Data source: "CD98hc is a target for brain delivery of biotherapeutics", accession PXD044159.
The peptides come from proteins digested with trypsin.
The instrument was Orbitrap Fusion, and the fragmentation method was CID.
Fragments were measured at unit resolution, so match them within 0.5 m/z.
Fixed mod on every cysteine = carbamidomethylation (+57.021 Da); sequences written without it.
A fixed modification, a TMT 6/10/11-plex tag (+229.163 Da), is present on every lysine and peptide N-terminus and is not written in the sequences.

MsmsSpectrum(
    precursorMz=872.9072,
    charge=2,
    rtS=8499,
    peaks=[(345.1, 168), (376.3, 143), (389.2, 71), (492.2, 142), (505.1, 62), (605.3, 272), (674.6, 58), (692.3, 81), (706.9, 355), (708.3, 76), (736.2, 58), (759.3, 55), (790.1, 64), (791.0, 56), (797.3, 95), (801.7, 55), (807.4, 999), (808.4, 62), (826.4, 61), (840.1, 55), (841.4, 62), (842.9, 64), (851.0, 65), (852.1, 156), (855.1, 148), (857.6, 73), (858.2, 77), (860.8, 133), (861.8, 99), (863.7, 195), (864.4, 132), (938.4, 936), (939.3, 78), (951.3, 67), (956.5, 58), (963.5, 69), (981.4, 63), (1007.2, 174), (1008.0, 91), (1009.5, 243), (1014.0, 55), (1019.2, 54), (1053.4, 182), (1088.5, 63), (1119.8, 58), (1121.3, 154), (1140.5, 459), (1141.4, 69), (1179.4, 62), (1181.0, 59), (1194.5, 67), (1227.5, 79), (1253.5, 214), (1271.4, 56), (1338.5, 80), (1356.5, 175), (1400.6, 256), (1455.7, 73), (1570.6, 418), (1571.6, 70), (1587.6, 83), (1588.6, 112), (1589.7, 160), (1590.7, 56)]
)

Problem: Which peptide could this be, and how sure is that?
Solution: DFLSDMAMSEVDR (99%)

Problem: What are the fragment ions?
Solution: 807.4: b5 or y7; 938.4: y8; 1140.5: y10; 1570.6: b12; 605.3: y5 or b3; 1400.6: y12; 1009.5: b7; 1253.5: y11; 863.7: p-H2O++; 1053.4: y9; 1356.5: b10; 345.1: b1; 492.2: b2; 692.3: b4; 1338.5: b10-H2O; 1227.5: b9; 939.3: y8 13C; 1455.7: b11; 389.2: y3; 1571.6: b12 13C; 1141.4: y10 13C; 981.4: a7; 736.2: y6

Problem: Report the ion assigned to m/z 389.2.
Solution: The identity of the m/z 389.2 peak is y3: the last 3 residues (VDR), charge 1+.

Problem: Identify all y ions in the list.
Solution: y3, y6, y8, y9, y10, y11 and y12.